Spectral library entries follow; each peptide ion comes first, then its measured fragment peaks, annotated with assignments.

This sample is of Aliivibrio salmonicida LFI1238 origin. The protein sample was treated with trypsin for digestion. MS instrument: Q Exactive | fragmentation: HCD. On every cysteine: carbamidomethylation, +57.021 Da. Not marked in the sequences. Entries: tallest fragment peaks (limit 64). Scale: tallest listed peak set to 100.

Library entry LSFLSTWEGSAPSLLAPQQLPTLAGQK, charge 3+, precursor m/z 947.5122
  198.124,8 (int PQ-CO)
  201.123,16 (b2)
  226.118,49 (int PQ)
  229.118,14
  230.113,7
  235.108,5 (int SF)
  242.150,5 (int QL)
  243.145,5
  244.093,12
  249.123,5
  257.124,5 (int QQ)
  258.145,5 (y2-NH3)
  280.165,15 (int PSL-H2O)
  294.181,5 (int LPT-H2O)
  298.176,12 (int PSL)
  301.114,21
  312.192,5 (int LPT)
  330.181,21 (b3-H2O)
  332.193,19 (y3)
  337.151,5
  342.202,10
  348.192,15 (b3)
  353.182,6
  354.177,44 (int PQQ)
  383.229,5 (int PTLA)
  386.203,6 (y4-NH3)
  403.230,19 (y4)
  411.260,8 (int PSLL)
  417.213,5
  425.214,5 (int APQQ)
  433.281,7 (a4)
  439.266,6
  461.276,6 (b4)
  467.261,22 (int PQQL)
  482.297,9 (int PSLLA)
  485.308,18
  500.251,7
  516.314,8 (y5)
  533.306,7 (y10-H2O^2)
  538.299,6
  568.310,6 (int PTLAGQ)
  582.326,13 (y11-NH3^2)
  590.838,38 (y11^2)
  599.352,7 (y6-H2O)
  617.362,5 (y6)
  626.356,7 (y12^2)
  697.388,5 (y7-NH3)
  714.414,100 (y7)
  827.498,27 (y8)
  849.482,5
  938.533,12 (y9-NH3)
  955.558,22 (y9)
  1066.588,7 (y10-NH3)
  1083.617,5 (y10)
  1090.520,5 (b10-H2O)
  1143.542,7
  1161.558,11 (b11-H2O)
  1179.566,8 (b11)
  1180.670,93 (y11)
  1251.707,16 (y12)
  1297.709,5
  1345.645,5 (b13-H2O)
  1437.602,5
  1481.832,8
ID confidence: firm